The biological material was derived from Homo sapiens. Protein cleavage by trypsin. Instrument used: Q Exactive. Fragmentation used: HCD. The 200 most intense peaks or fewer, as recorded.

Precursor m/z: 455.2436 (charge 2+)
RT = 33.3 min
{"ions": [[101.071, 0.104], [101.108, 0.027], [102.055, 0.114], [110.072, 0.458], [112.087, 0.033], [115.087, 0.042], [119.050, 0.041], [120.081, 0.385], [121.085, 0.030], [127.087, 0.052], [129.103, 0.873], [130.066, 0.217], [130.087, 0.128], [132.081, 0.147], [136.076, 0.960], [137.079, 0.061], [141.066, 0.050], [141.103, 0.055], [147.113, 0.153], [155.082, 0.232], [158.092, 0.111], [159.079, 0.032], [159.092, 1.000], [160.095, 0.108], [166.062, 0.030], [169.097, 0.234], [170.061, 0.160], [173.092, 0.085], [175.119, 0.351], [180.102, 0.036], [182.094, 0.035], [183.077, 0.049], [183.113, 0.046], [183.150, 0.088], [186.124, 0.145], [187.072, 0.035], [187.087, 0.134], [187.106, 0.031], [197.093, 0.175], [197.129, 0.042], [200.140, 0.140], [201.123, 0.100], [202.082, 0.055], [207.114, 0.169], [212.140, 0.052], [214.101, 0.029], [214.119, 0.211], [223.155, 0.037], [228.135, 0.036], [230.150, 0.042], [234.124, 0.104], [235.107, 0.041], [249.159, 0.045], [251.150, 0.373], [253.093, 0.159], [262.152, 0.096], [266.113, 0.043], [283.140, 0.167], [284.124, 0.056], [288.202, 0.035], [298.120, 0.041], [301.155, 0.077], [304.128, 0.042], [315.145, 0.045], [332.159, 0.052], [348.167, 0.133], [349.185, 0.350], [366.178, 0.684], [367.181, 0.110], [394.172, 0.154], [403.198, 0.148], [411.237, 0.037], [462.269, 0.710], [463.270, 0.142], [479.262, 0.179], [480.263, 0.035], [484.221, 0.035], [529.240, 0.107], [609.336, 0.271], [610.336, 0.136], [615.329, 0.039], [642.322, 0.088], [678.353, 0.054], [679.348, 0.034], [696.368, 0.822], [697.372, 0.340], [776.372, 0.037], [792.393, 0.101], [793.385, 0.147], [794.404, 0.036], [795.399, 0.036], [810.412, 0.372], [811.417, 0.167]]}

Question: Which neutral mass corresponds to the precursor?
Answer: Evaluating 2 × (m/z − 1.00728) gives 908.473 Da.

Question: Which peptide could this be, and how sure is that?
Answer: VNSFLSSR
Probability correct: 99%

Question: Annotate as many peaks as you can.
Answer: 696.368 [y6] | 462.269 [y4] | 120.081 [immonium F] | 810.412 [y7] | 175.119 [y1] | 349.185 [y3] | 697.372 [y6 13C] | 609.336 [y5] | 214.119 [b2] | 197.093 [b2-NH3] | 283.140 [b3-H2O] | 811.417 [y7 13C] | 793.385 [y7-NH3] | 186.124 [a2] | 463.270 [y4 13C] | 610.336 [y5 13C] | 158.092 [y1-NH3] | 792.393 [y7-H2O] | 262.152 [y2] | 301.155 [b3] | 284.124 [b3-NH3] | 678.353 [y6-H2O] | 332.159 [y3-NH3] | 679.348 [y6-NH3] | 112.087 [immonium R-NH3] | 121.085 [immonium F 13C]

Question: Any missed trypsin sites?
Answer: No, none.

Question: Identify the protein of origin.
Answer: Protein FAM193B (FAM193B, Q96PV7), residues 547 to 554.

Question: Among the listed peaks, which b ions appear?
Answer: b2 and b3.